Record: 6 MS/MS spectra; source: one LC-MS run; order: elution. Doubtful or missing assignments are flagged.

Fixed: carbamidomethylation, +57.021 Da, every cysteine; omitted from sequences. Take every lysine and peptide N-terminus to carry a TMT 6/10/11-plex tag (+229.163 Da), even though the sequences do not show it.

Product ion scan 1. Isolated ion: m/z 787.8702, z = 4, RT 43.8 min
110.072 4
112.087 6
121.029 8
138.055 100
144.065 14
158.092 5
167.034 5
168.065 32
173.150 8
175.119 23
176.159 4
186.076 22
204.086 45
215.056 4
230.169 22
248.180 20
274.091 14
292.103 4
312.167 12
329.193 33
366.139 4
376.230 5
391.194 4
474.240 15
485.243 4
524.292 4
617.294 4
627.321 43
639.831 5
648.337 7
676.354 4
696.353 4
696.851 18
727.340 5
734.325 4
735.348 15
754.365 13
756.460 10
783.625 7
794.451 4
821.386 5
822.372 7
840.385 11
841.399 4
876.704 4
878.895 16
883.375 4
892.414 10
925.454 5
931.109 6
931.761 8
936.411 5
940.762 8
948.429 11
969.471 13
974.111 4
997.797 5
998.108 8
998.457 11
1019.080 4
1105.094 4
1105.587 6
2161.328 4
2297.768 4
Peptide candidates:
1. EDSKETEN(+0.98)DGDTDGARPQASQEPGR (confidence 90%)
Modifications: deamidation on N8; Calculated mass: 3147.4594 Da; Stretches of unproven order: E1-D2, S3-E5, T6-E7, G10-D11, T12-D13, G14-R16, P17-E22, P23-G24
Ions assigned:
110.072 4 ?
112.087 6 imm R-NH3
121.029 8 ?
138.055 100 ?
144.065 14 ?
158.092 5 y1-NH3
167.034 5 ?
168.065 32 ?
173.150 8 ?
175.119 23 y1
176.159 4 ?
186.076 22 ?
204.086 45 ?
215.056 4 ?
230.169 22 whole tag
248.180 20 ?
274.091 14 ?
292.103 4 ?
312.167 12 y3-NH3
329.193 33 y3
366.139 4 ?
376.230 5 ?
391.194 4 ?
474.240 15 b2
485.243 4 y9++
524.292 4 b5++
617.294 4 ?
627.321 43 y12++
639.831 5 ?
648.337 7 ?
676.354 4 ?
696.353 4 ?
696.851 18 b8++
727.340 5 b16+++
734.325 4 ?
735.348 15 y14++
754.365 13 b9++
756.460 10 ?
783.625 7 p-NH3++++
794.451 4 ?
821.386 5 y16++
822.372 7 ?
840.385 11 b11++
841.399 4 ?
876.704 4 ?
878.895 16 y17++
883.375 4 ?
892.414 10 y23+++
925.454 5 ?
931.109 6 ?
931.761 8 ?
936.411 5 y18++
940.762 8 b22+++
948.429 11 b13++
969.471 13 y9
974.111 4 ?
997.797 5 ?
998.108 8 ?
998.457 11 ?
1019.080 4 ?
1105.094 4 ?
1105.587 6 ?
2161.328 4 ?
2297.768 4 ?

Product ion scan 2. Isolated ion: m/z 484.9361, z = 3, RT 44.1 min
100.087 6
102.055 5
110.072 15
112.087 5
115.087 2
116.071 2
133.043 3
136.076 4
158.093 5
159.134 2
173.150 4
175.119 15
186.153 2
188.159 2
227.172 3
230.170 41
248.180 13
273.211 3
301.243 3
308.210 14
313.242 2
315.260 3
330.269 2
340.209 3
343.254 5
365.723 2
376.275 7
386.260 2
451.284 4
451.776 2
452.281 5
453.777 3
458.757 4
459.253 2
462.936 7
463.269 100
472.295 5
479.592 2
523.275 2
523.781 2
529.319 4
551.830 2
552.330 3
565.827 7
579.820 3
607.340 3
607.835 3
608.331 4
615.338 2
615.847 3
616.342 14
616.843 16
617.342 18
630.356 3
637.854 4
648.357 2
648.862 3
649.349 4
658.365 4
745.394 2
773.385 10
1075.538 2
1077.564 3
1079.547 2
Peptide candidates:
1. LEGEDKM(+15.99)R selected as M+1 (confidence 90%)
Modifications: oxidation on M7; Calculated mass: 1450.7856 Da; Stretches of unproven order: none
Ions assigned:
100.087 6 ?
102.055 5 imm E
110.072 15 ?
112.087 5 imm R-NH3
115.087 2 ?
116.071 2 ?
133.043 3 ?
136.076 4 ?
158.093 5 y1-NH3
159.134 2 ?
173.150 4 ?
175.119 15 y1
186.153 2 ?
188.159 2 ?
227.172 3 ?
230.170 41 whole tag
248.180 13 ?
273.211 3 ?
301.243 3 ?
308.210 14 y3-CH4SO++
313.242 2 ?
315.260 3 a1
330.269 2 ?
340.209 3 y3++
343.254 5 b1
365.723 2 ?
376.275 7 ?
386.260 2 ?
451.284 4 ?
451.776 2 ?
452.281 5 ?
453.777 3 ?
458.757 4 ?
459.253 2 ?
462.936 7 ?
463.269 100 p-CH4SO+++
472.295 5 b2
479.592 2 ?
523.275 2 ?
523.781 2 ?
529.319 4 b3
551.830 2 ?
552.330 3 ?
565.827 7 b6++
579.820 3 ?
607.340 3 ?
607.835 3 ?
608.331 4 ?
615.338 2 ?
615.847 3 ?
616.342 14 ?
616.843 16 ?
617.342 18 ?
630.356 3 ?
637.854 4 ?
648.357 2 ?
648.862 3 ?
649.349 4 ?
658.365 4 b4
745.394 2 a5
773.385 10 b5
1075.538 2 ?
1077.564 3 ?
1079.547 2 ?

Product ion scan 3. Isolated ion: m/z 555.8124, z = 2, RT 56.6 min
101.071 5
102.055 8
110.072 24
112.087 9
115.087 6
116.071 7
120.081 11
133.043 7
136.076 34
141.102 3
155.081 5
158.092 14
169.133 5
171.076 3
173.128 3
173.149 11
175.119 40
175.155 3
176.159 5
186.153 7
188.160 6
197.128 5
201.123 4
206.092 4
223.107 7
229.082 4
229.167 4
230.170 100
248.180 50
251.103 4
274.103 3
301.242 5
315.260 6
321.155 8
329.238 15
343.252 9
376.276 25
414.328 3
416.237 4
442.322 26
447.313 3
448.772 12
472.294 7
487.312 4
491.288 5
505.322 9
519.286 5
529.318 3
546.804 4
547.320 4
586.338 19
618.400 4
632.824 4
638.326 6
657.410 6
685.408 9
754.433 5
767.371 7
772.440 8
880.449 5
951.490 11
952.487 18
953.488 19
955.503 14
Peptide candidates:
1. IENVSYR selected as M+1 (confidence 99%)
Modifications: only the fixed ones; Calculated mass: 1108.6080 Da; Stretches of unproven order: none
Ions assigned:
101.071 5 ?
102.055 8 imm E
110.072 24 ?
112.087 9 imm R-NH3
115.087 6 ?
116.071 7 ?
120.081 11 ?
133.043 7 ?
136.076 34 imm Y
141.102 3 ?
155.081 5 ?
158.092 14 y1-NH3
169.133 5 ?
171.076 3 ?
173.128 3 ?
173.149 11 ?
175.119 40 y1
175.155 3 ?
176.159 5 ?
186.153 7 ?
188.160 6 ?
197.128 5 ?
201.123 4 ?
206.092 4 ?
223.107 7 ?
229.082 4 ?
229.167 4 ?
230.170 100 whole tag
248.180 50 ?
251.103 4 ?
274.103 3 ?
301.242 5 ?
315.260 6 a1
321.155 8 y2-NH3
329.238 15 ?
343.252 9 b1
376.276 25 ?
414.328 3 ?
416.237 4 ?
442.322 26 ?
447.313 3 ?
448.772 12 ?
472.294 7 b2
487.312 4 ?
491.288 5 ?
505.322 9 ?
519.286 5 ?
529.318 3 ?
546.804 4 p-NH3++
547.320 4 ?
586.338 19 b3
618.400 4 ?
632.824 4 ?
638.326 6 y5
657.410 6 a4
685.408 9 b4
754.433 5 b5-H2O
767.371 7 y6
772.440 8 b5
880.449 5 ?
951.490 11 ?
952.487 18 ?
953.488 19 ?
955.503 14 ?

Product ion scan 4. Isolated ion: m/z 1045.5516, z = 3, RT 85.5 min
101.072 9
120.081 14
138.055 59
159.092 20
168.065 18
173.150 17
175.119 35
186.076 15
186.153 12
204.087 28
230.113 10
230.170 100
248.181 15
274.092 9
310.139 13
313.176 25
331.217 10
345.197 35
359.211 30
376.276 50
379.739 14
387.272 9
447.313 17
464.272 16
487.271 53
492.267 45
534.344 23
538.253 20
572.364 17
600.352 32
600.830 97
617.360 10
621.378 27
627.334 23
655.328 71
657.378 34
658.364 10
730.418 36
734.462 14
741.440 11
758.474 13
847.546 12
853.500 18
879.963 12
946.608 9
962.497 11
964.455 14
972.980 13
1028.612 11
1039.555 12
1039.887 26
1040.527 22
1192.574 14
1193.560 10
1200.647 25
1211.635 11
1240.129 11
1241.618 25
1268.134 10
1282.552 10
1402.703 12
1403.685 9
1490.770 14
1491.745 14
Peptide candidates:
1. EQIGPVTQEFW(+15.99)DNLEKETEVLR (confidence 35%)
2. another sequence or form (confidence 65%)
Ions assigned:
101.072 9 imm Q
120.081 14 imm F
138.055 59 ?
159.092 20 imm W
168.065 18 ?
173.150 17 ?
175.119 35 y1
186.076 15 ?
186.153 12 ?
204.087 28 ?
230.113 10 ?
230.170 100 whole tag
248.181 15 ?
274.092 9 ?
310.139 13 ?
313.176 25 ?
331.217 10 a1
345.197 35 ?
359.211 30 b1
376.276 50 ?
379.739 14 ?
387.272 9 y3
447.313 17 ?
464.272 16 ?
487.271 53 b2
492.267 45 ?
534.344 23 ?
538.253 20 ?
572.364 17 a3
600.352 32 b3
600.830 97 ?
617.360 10 y5
621.378 27 ?
627.334 23 ?
655.328 71 ?
657.378 34 b4
658.364 10 ?
730.418 36 y10++
734.462 14 ?
741.440 11 ?
758.474 13 ?
847.546 12 ?
853.500 18 b6
879.963 12 y12-H2O++
946.608 9 ?
962.497 11 y13++
964.455 14 ?
972.980 13 ?
1028.612 11 ?
1039.555 12 p-H2O+++
1039.887 26 p-NH3+++
1040.527 22 ?
1192.574 14 ?
1193.560 10 ?
1200.647 25 ?
1211.635 11 b9
1240.129 11 ?
1241.618 25 ?
1268.134 10 y19++
1282.552 10 ?
1402.703 12 ?
1403.685 9 ?
1490.770 14 ?
1491.745 14 ?

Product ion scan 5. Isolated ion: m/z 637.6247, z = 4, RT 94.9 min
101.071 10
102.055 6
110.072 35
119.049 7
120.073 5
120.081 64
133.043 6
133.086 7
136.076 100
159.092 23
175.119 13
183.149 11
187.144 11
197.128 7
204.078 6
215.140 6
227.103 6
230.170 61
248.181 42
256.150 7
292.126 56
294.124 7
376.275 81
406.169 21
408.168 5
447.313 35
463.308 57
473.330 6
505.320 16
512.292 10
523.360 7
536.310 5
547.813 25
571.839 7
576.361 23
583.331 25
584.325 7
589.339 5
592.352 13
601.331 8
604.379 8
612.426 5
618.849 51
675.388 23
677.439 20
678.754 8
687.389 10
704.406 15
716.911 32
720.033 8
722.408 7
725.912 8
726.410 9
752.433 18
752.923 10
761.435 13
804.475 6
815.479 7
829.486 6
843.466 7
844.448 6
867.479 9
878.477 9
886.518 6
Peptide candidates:
1. ASVGTLGAHAAAITAYALTLSK selected as M+2 (confidence 99%)
Modifications: only the fixed ones; Calculated mass: 2544.4681 Da; Stretches of unproven order: A1-G7, Y16-A17, T19-L20
Ions assigned:
101.071 10 ?
102.055 6 ?
110.072 35 imm H
119.049 7 ?
120.073 5 ?
120.081 64 ?
133.043 6 ?
133.086 7 ?
136.076 100 imm Y
159.092 23 ?
175.119 13 ?
183.149 11 ?
187.144 11 TL-CO internal
197.128 7 TL-H2O internal
204.078 6 ?
215.140 6 TL internal
227.103 6 ?
230.170 61 whole tag
248.181 42 ?
256.150 7 ?
292.126 56 ?
294.124 7 ?
376.275 81 y1
406.169 21 ?
408.168 5 ?
447.313 35 ?
463.308 57 y2
473.330 6 ?
505.320 16 ?
512.292 10 b9++
523.360 7 ?
536.310 5 ?
547.813 25 b10++
571.839 7 ?
576.361 23 ?
583.331 25 b11++
584.325 7 ?
589.339 5 ?
592.352 13 ?
601.331 8 ?
604.379 8 ?
612.426 5 ?
618.849 51 b12++
675.388 23 b13++
677.439 20 y4
678.754 8 ?
687.389 10 ?
704.406 15 ?
716.911 32 b14-H2O++
720.033 8 ?
722.408 7 ?
725.912 8 b14++
726.410 9 b14++ iso1
752.433 18 b15-H2O++
752.923 10 ?
761.435 13 b15++
804.475 6 ?
815.479 7 b7
829.486 6 ?
843.466 7 ?
844.448 6 ?
867.479 9 ?
878.477 9 b17++
886.518 6 b8

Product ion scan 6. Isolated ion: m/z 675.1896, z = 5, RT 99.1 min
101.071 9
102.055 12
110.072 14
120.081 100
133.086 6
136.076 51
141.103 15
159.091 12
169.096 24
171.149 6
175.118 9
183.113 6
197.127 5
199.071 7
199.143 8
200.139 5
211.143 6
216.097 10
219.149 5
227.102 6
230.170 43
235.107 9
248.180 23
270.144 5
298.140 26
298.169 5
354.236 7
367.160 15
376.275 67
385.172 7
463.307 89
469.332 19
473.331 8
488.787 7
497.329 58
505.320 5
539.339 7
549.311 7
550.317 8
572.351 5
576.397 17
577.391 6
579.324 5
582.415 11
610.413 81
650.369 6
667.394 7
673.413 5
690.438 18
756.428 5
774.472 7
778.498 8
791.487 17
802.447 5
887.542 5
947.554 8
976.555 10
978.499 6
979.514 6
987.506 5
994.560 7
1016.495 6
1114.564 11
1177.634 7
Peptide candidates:
1. GPILPAESFVVLYRPNQDQILTNLSK selected as M+1 (confidence 90%)
Modifications: only the fixed ones; Calculated mass: 3369.9066 Da; Stretches of unproven order: G1-I3, P5-A6, E7-S8, F9-Q19
Ions assigned:
101.071 9 imm Q
102.055 12 imm E
110.072 14 ?
120.081 100 imm F
133.086 6 ?
136.076 51 imm Y
141.103 15 PA-CO internal
159.091 12 ?
169.096 24 PA internal
171.149 6 VV-CO internal
175.118 9 ?
183.113 6 ?
197.127 5 ?
199.071 7 ?
199.143 8 VV internal
200.139 5 ?
211.143 6 PI internal
216.097 10 TN internal
219.149 5 ?
227.102 6 ?
230.170 43 whole tag
235.107 9 SF internal
248.180 23 ?
270.144 5 ?
298.140 26 PAE internal
298.169 5 ?
354.236 7 ?
367.160 15 ?
376.275 67 y1
385.172 7 PAES internal
463.307 89 y2
469.332 19 a3
473.331 8 ?
488.787 7 ?
497.329 58 b3
505.320 5 ?
539.339 7 ?
549.311 7 ?
550.317 8 ?
572.351 5 ?
576.397 17 y3
577.391 6 ?
579.324 5 ?
582.415 11 a4
610.413 81 b4
650.369 6 ?
667.394 7 ?
673.413 5 y4-NH3
690.438 18 y4
756.428 5 ?
774.472 7 ?
778.498 8 b6
791.487 17 y5
802.447 5 ?
887.542 5 y6-NH3
947.554 8 ?
976.555 10 b8-H2O
978.499 6 ?
979.514 6 ?
987.506 5 ?
994.560 7 b8
1016.495 6 ?
1114.564 11 ?
1177.634 7 b19++

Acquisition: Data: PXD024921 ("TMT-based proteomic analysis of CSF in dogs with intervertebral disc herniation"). The sample comes from Canis lupus familiaris. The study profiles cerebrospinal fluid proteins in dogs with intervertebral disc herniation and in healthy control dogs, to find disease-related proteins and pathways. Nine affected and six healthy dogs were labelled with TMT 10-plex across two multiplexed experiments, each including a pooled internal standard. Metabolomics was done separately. Recorded for this sample: material: cerebrospinal fluid; multiplexed groups: intervertebral disc herniation and healthy control, with pooled internal standard. Digestion: trypsin. For these measurements the instrument was Q Exactive Plus.